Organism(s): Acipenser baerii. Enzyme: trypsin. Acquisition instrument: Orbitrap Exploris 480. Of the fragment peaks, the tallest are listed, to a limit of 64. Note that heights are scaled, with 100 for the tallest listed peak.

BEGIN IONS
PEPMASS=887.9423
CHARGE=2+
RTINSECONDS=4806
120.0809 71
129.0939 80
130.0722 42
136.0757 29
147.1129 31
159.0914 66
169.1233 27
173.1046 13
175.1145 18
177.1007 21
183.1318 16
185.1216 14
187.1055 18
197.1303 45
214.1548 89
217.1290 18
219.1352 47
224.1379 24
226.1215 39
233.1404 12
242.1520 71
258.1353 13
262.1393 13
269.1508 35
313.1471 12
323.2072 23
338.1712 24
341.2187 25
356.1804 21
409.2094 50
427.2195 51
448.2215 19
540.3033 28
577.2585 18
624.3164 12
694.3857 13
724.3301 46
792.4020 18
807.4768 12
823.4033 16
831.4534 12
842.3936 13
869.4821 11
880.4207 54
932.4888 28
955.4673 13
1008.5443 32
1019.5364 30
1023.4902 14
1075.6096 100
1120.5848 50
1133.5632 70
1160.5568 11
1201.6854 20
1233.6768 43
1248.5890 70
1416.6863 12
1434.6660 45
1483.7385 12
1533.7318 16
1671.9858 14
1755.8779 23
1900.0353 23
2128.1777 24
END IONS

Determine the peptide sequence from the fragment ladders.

Precursor m/z = 887.9423, charge = 2+, neutral mass = 1773.870 Da.

y series, reading in from the C-terminus, initial value water plus a proton (19.018):
y1 147.1129: +128.0951 = K
y2 262.1393: +115.0264 = D
y3 448.2215: +186.0822 = W
y4 577.2585: +129.0370 = E
y5 724.3301: +147.0716 = F
y6 823.4033: +99.0732 = V
y7 880.4207: +57.0174 = G
y 1133.5632: +253.1425 = a mass that would fit P + R
y 1248.5890: +115.0258 = maybe D
y 1434.6660: +186.0770 = W
y 1533.7318: +99.0658 = V
From the final y ion to the full peptide (MH+): 241.15 = a mass that would fit L/I + Q

b series | from N-terminus | start H+ (1.007):
b2 242.1520: +241.1447 = a mass that would fit L/I + Q
b3 341.2187: +99.0667 = V

Partial sequence: <241.1447>VW<115.0258><253.1425>GVFEWDK.

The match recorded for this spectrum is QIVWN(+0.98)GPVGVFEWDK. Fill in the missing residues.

Gap 241.1447 -> QI (241.143)
Gap 115.0258 -> N(+0.98) (115.027)
Gap 253.1425 -> GPV (253.143)
The peptide's calculated mass is 1773.873 Da.

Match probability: 0.99
What each peak is: a2 = 214.1548; F immonium = 120.0809; b2 = 242.1520; y11 = 1248.5890; y10 = 1133.5632; W immonium = 159.0914; y7 = 880.4207; y5 = 724.3301; y12 = 1434.6660; y1 = 147.1129; b3 = 341.2187; b2-H2O = 224.1379; b3-H2O = 323.2072; y3 = 448.2215; y4 = 577.2585; y13 = 1533.7318; y6 = 823.4033; y2 = 262.1393; b5-H2O = 624.3164